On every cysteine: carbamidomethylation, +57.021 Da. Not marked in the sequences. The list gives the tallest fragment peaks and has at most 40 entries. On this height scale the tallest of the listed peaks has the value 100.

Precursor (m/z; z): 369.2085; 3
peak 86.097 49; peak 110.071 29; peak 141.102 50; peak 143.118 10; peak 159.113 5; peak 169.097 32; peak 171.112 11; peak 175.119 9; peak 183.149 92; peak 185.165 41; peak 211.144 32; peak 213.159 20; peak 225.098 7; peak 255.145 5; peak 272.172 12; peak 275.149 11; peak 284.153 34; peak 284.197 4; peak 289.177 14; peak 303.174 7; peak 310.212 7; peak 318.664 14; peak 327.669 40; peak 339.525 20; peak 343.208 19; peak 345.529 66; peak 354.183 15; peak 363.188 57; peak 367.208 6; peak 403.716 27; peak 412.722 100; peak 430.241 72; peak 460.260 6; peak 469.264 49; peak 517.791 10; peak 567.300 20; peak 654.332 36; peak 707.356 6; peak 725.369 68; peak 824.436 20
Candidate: APIVASHSAPR
Confidence: confident
Chemical formula: C48H80N16O14
Monoisotopic mass: 1104.6040 Da
Source protein: Probable dipeptidase (PA2393, Q9I187)
Position in protein: 259-269
Taxon: Pseudomonas aeruginosa
Observed mass: 1104.604 Da
Assigned peaks: 175.119: y1, 272.172: y2, 343.208: y3, 430.241: y4, 567.300: y5, 284.153: y5^2+, 654.332: y6, 327.669: y6^2+, 725.369: y7, 363.188: y7^2+, 824.436: y8, 412.722: y8^2+, 469.264: y9^2+, 517.791: y10^2+, 345.529: y10^3+, 169.097: b2, 255.145: y2-NH3, 275.149: y5-H2O^2+, 318.664: y6-H2O^2+, 707.356: y7-H2O, 354.183: y7-H2O^2+, 403.716: y8-H2O^2+, 460.260: y9-H2O^2+, 141.102: a2, 143.118: internal VA-CO, 171.112: internal VA, 183.149: internal PI-CO, 185.165: internal IV-CO, 211.144: internal PI, 213.159: internal IV, 225.098: internal SH, 284.197: internal IVA, 310.212: internal PIV, 86.097: L/I immonium, 110.071: H immonium

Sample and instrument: The sample derives from Pseudomonas aeruginosa PAO1. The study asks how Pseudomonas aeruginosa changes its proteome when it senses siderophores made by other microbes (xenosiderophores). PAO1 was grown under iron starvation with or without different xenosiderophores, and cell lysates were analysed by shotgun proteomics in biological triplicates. Cells lysed by sonication; protein precipitated with ammonium acetate in methanol, reduced, alkylated and digested with trypsin; nanoLC-MS/MS on an EASY-nLC 1000 with a Q Exactive Plus, label-free shotgun proteomics. Sample details: strain: PAO1; material: cell lysate; medium: iron-starvation medium. Proteins were proteolysed with trypsin.